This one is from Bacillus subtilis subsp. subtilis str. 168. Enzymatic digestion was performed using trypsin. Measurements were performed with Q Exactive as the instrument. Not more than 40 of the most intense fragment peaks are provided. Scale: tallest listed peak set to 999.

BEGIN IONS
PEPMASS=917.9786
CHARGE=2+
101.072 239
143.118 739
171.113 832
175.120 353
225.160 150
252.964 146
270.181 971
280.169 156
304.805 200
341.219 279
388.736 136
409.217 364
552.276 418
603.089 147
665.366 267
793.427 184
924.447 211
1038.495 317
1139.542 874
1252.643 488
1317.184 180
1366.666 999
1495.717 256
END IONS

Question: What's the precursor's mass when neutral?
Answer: Mass (neutral) 1833.943 Da, computed as (m/z − 1.00728) × 2.

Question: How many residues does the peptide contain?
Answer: Residue count: 16.

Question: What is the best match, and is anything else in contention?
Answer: GIVAQNLTNMQIE(+14.02)SFR
Posterior probability: 0.90

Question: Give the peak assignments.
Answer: immonium Q (101.072); a2 (143.118); b2 (171.113); y1 (175.120); b3 (270.181); b4 (341.219); y3 (409.217); y4 (552.276); y5 (665.366); y6 (793.427); y7 (924.447); y8 (1038.495); y9 (1139.542); y10 (1252.643); y11 (1366.666)

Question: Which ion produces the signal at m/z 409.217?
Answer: The peak at m/z 409.217 is the ion y3, which here means the last 3 residues (SFR), charge 1+.

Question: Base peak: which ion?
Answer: m/z 1366.666 corresponds to y11, i.e. the last 11 residues (NLTNMQIESFR), charge 1+.